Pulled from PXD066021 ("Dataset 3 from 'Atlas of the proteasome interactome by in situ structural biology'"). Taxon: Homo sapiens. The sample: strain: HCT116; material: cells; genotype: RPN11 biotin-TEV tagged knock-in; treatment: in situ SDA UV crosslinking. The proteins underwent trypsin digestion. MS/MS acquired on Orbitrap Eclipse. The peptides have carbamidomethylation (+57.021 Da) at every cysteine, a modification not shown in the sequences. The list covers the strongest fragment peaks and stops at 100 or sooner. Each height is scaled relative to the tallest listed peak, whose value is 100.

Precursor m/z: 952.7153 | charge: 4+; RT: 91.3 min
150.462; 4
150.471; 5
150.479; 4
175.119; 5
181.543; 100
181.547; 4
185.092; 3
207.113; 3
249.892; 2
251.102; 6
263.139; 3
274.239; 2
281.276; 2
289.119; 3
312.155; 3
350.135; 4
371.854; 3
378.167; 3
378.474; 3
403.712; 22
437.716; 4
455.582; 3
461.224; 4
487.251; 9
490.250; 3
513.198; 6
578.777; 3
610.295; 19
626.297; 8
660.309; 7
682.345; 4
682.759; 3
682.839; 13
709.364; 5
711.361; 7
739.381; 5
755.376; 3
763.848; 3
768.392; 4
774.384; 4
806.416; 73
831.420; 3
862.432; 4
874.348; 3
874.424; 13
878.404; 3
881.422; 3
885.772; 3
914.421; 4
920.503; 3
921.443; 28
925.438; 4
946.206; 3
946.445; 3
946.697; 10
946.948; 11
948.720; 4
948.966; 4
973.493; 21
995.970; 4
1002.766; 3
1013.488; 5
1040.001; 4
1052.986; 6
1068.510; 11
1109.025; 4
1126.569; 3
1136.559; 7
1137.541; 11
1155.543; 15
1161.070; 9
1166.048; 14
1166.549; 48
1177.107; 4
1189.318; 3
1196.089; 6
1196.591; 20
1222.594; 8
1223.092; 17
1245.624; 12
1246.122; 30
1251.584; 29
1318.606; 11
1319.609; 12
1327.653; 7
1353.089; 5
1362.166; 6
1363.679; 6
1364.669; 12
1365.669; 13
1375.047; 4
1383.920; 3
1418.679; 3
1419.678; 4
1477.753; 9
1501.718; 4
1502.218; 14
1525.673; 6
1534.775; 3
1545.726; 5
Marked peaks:
806.416,y(7)
1246.122,b(22) 2+ M+1
1251.584,b(9)
921.443,y(8)
403.712,y(7) 2+
973.493,b(7)
610.295,y(5)
1223.092,y(23) 2+ M+1
1155.543,y(10)
1502.218,b(26) 2+ M+1
1166.048,y(22) 2+
682.839,b(10) 2+
874.424,b(6)
1365.669,b(10) M+1
1319.609,y(11) M+1
1245.624,b(22) 2+
1364.669,b(10)
1137.541,y(21) 2+
1318.606,y(11)
1068.510,y(9)
1477.753,b(11)
487.251,b(7) 2+
1222.594,y(23) 2+
626.297,b(9) 2+
711.361,b(5)
1327.653,y(25)-H2O 2+
1136.559,b(8)
1362.166,b(24)-NH3 2+
1196.089,b(21) 2+
251.102,int(YS)
513.198,int(YSFD)
739.381,b(11) 2+
1545.726,y(14)
175.119,y(1)
709.364,y(6)
1501.718,b(26) 2+
350.135,int(SFD)
1109.025,y(20) 2+
437.716,b(6) 2+
461.224,y(8) 2+
263.139,int(YV)
378.167,int(VYN[+0.9840])
1534.775,b(12)
312.155,int(DPV)
Candidates:
1) RFFPYYVYN[+0.9840]IIGGLDEEGKGAVYSFDPVGSYQR (0.98)
Chemical formula: C179H251N41O52; Matched intensity: 58%; From protein: Proteasome subunit beta type-1 (PSMB1, P20618); Position in protein: 128-160; Precursor neutral mass: 3806.832 Da